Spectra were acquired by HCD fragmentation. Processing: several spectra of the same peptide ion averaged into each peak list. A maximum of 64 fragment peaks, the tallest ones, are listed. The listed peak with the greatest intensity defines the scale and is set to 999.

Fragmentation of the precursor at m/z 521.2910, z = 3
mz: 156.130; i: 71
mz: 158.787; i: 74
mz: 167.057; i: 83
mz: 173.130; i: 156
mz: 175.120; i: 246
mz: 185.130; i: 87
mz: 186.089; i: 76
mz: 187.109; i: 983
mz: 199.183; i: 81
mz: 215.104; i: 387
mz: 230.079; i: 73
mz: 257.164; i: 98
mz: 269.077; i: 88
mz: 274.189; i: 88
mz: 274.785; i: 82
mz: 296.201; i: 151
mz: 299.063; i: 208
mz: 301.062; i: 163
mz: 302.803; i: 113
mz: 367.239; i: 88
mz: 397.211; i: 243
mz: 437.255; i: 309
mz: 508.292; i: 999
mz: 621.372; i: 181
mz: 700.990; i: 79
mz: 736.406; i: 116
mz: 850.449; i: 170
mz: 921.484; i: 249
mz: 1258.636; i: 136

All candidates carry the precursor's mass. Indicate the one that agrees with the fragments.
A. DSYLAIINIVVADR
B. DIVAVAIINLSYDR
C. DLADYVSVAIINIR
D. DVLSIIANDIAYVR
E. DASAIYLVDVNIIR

Selected: D, DVLSIIANDIAYVR.

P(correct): 99%
Ions assigned: 175.120 y1; 185.130 int(IA); 186.089 int(AN); 187.109 a2; 215.104 b2; 230.079 int(ND); 257.164 y2-NH3; 274.189 y2; 397.211 b4-H2O; 437.255 y3; 508.292 y4; 621.372 y5; 736.406 y6; 850.449 y7; 921.484 y8